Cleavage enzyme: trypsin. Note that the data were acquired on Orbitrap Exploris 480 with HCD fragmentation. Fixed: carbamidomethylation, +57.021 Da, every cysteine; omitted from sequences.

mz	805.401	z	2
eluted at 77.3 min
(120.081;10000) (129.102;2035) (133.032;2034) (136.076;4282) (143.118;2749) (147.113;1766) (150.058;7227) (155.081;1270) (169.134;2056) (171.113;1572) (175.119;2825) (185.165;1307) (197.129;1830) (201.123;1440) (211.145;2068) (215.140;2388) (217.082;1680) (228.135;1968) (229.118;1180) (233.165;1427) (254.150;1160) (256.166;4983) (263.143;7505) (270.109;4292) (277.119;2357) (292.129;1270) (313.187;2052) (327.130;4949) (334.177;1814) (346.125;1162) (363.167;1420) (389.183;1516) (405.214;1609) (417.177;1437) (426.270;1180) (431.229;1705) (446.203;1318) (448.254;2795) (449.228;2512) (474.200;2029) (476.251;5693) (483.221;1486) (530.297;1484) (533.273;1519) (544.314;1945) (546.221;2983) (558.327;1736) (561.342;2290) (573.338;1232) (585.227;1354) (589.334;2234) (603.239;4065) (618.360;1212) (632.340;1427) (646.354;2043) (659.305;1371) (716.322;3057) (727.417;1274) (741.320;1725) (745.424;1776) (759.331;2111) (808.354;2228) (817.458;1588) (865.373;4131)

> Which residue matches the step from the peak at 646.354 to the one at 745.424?
The difference is 99.070, which corresponds to valine (V), residue mass 99.068.

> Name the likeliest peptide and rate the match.
AALYGIGVGPGDFELM [very high, 99%]

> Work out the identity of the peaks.
120.081 F immonium, 136.076 Y immonium, 150.058 y1, 228.135 int GIG, 254.150 int VGP, 256.166 b3, 263.143 y2, 270.109 int PGD, 327.130 int GPGD, 334.177 int LYG, 405.214 int ALYG, 417.177 int PGDF, 448.254 a5, 476.251 b5, 546.221 int PGDFE, 561.342 a6, 589.334 b6, 618.360 a7, 646.354 b7, 659.305 int PGDFEL, 727.417 b8-H2O, 745.424 b8, 808.354 y7, 865.373 y8

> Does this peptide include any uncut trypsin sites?
No, none.

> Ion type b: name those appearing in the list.
b3, b5, b6, b7 and b8.

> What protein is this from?
Precorrin-2 C(20)-methyltransferase (cobI, A0A857DKG3), residues 3 to 18.

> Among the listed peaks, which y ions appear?
y1, y2, y7 and y8.